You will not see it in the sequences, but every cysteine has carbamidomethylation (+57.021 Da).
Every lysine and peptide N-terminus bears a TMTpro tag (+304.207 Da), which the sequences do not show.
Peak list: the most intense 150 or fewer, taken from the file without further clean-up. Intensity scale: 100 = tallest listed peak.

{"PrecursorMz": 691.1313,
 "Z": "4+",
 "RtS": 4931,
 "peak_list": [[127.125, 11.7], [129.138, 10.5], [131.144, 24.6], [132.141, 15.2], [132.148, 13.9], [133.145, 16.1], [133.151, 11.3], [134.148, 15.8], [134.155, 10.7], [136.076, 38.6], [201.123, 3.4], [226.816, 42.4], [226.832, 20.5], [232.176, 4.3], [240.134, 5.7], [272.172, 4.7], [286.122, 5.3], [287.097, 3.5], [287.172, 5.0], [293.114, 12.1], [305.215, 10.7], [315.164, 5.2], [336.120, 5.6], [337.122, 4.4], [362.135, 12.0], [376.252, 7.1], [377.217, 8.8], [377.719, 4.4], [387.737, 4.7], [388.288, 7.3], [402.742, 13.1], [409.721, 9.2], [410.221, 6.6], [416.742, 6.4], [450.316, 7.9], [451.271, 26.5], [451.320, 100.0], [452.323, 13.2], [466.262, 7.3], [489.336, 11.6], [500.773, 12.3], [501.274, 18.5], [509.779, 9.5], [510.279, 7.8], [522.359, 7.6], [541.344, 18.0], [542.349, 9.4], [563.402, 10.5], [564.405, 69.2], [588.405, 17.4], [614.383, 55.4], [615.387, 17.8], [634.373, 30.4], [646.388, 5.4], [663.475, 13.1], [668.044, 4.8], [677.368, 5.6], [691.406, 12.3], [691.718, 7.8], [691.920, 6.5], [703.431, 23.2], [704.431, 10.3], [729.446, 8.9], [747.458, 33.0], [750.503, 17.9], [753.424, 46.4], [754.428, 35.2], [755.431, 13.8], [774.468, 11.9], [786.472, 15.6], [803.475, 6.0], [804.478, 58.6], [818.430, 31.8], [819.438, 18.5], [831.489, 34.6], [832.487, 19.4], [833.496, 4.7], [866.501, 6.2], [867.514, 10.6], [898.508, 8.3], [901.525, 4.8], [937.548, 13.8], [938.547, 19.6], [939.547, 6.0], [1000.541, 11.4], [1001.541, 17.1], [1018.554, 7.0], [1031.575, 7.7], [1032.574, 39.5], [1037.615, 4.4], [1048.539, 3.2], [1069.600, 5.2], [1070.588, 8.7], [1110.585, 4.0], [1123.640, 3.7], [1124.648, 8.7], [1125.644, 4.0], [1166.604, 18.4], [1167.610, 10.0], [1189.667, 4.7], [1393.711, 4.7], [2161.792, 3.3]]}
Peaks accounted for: 451.320 y(1) | 614.383 y(2) | 1069.600 y(7) | 376.252 b(1) | 489.336 b(2) | 588.405 b(3) | 703.431 b(4) | 774.468 b(5) | 831.489 b(6) | 1166.604 b(9) | 315.164 VSAG internal | 336.120 GYD internal | 136.076 immonium Y | 305.215 cleaved tag | 127.125 reporter ion | 129.138 reporter ion | 131.144 reporter ion | 132.141 reporter ion | 132.148 reporter ion | 133.145 reporter ion | 133.151 reporter ion | 134.148 reporter ion | 134.155 reporter ion | 452.323 y(1) M+1 | 615.387 y(2) M+1 | 704.431 b(4) M+1 | 832.487 b(6) M+1 | 833.496 b(6) M+2 | 1167.610 b(9) M+1
Assignment: ALVDAGYDGIVSAGVGNGNLYK, probability 90%
Modified residues: only the fixed ones
Formula: C111[13C]14H199N27[15N]4O38
Monoisotopic mass: 2760.4943 Da
Error: +0.6 ppm
Share of listed intensity explained: 36%
Backbone bonds with an ion: 10 of 21
Precursor neutral mass: 2760.496 Da
Order not shown by the fragments: Y7-G9, I10-V15, G16-L20
Likely co-fragmented peptide: TVEIGPMYESVLK (3+, m/z 692.06): 564.405 y(2) | 634.373 b(3) | 663.475 y(3) | 747.458 b(4) | 750.503 y(4) | 804.478 b(5) | 1032.574 b(7)

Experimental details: Proteins were subjected to digestion with trypsin. For these measurements the instrument was Orbitrap Fusion Lumos.